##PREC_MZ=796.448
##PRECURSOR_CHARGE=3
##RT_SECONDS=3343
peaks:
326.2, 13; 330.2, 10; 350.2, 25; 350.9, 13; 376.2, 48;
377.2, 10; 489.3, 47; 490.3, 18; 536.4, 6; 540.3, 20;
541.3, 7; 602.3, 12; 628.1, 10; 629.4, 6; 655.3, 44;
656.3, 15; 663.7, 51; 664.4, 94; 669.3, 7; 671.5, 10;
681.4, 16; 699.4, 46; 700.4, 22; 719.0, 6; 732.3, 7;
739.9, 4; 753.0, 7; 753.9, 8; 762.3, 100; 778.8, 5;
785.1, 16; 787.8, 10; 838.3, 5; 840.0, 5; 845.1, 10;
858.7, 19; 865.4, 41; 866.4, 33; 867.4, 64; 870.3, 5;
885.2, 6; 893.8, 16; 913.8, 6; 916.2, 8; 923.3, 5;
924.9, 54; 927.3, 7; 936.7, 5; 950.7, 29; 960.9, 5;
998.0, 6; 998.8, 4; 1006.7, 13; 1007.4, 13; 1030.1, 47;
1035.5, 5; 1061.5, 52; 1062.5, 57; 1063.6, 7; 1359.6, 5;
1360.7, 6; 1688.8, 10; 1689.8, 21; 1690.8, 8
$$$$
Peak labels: 376.2 -> y1 | 489.3 -> y2 | 602.3 -> y3 | 699.4 -> y4 | 350.2 -> y4^2+ | 663.7 -> y10^2+ | 762.3 -> y12^2+ | 867.4 -> y14^2+ | 924.9 -> y15^2+ | 330.2 -> b3 | 540.3 -> b5 | 655.3 -> b6 | 865.4 -> b8 | 1061.5 -> b10 | 787.8 -> b15^2+ | 1688.8 -> b16 | 845.1 -> b16^2+ | 893.8 -> b17^2+ | 1006.7 -> b19^2+ | 681.4 -> y4-18 | 753.0 -> y12-18^2+ | 778.8 -> b15-18^2+ | 377.2 -> y1 13C | 490.3 -> y2 13C | 541.3 -> b5 13C | 656.3 -> b6 13C | 700.4 -> y4 13C
Possible peptides:
- SELPLDPLPVPTEEGNPLLK[+229.1629] (almost certain)
Modifications: a TMT 6/10/11-plex tag on K20
Elemental formula: C106[13C]4H180N23[15N]O34
Calculated mass: 2386.3198 Da
Matched intensity: 60%
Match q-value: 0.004
Protein match: Neutral amino acid transporter B(0) (SLC1A5, Q15758)
Organism: Homo sapiens
Observed mass: 2386.322 Da
Stretches of unproven order: S1-L3, P4-L5, P7-L8, P9-V10, P11-G15

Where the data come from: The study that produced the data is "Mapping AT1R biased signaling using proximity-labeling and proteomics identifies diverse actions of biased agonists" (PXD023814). The sample was obtained from Homo sapiens. Conditions of this sample: material: cells (streptavidin-enriched proximity-labeled proteins); genotype: doxycycline-inducible AT1R-APEX overexpression; extract: biotin-streptavidin enrichment; method: TMT multiplexed labeling, Orbitrap. Digestion protease: trypsin. Fragmentation by CID. The fragment scans are low resolution (about ±0.5 m/z).